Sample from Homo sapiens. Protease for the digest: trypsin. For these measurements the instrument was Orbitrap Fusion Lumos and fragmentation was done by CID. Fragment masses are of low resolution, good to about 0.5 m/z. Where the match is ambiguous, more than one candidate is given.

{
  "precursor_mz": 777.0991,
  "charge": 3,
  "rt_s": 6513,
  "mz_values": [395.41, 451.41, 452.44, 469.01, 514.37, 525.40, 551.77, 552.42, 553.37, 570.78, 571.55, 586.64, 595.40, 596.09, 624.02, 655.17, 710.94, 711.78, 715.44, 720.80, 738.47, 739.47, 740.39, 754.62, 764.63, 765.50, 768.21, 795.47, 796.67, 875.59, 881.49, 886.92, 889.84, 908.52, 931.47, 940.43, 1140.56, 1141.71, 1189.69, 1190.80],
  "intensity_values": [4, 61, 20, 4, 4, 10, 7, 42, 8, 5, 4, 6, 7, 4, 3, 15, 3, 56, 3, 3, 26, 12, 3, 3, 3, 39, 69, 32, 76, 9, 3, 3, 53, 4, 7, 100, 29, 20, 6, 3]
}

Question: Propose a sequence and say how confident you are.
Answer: [+304.2071]-EFSAQC[+57.0215]IPALLGWTK[+304.2071]
Chance of being right: 0.99

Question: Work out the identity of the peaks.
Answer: 451.41 (y1); 552.42 (y2); 738.47 (y3); 795.47 (y4); 908.52 (y5); 1189.69 (y8); 595.40 (y8^2); 1140.56 (b7); 570.78 (b7^2); 655.17 (b9^2); 711.78 (b10^2); 768.21 (b11^2); 796.67 (b12^2); 889.84 (b13^2); 940.43 (b14^2); 452.44 (y1 M+1); 1141.71 (b7 M+1); 1190.80 (y8 M+1)

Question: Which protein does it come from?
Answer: E3 ubiquitin-protein ligase listerin (LTN1, O94822), residues 1141 to 1155.

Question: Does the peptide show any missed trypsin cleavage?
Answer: No missed cleavages.

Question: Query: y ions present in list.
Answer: y1, y2, y3, y4, y5 and y8.